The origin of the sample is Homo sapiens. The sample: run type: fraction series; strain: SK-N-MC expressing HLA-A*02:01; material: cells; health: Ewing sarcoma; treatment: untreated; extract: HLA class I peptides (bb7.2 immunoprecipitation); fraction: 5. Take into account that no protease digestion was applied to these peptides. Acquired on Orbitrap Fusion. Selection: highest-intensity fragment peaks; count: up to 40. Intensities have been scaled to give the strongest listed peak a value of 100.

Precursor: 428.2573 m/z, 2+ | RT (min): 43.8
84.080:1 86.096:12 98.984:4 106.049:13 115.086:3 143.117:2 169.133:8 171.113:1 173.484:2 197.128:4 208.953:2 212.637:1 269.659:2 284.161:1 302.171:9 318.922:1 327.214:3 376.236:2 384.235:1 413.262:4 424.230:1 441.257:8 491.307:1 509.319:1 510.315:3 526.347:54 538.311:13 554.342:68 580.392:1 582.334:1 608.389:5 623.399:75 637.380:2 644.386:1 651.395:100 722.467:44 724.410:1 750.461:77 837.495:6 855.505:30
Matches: {"GLRGGLPVS": "near certain, 99%"}
Modifications: none | Molecular formula: C37H66N12O11 | Source protein: Protein PRRC2B (PRRC2B, Q5JSZ5) | Measured neutral mass: 854.500 Da
Peak identities: 86.10 (imm L/I) | 106.05 (y(1)+) | 143.12 (a(2)+) | 169.13 (internal PV-CO) | 171.11 (b(2)+) | 197.13 (internal PV) | 284.16 (y(3)-H2O+) | 302.17 (y(3)+) | 327.21 (b(3)+) | 384.24 (b(4)+) | 413.26 (a(5)+) | 424.23 (b(5)-NH3+) | 441.26 (b(5)+) | 526.35 (a(6)+) | 554.34 (b(6)+) | 623.40 (a(7)+) | 651.40 (b(7)+) | 722.47 (a(8)+) | 750.46 (b(8)+) | 855.51 (precursor+)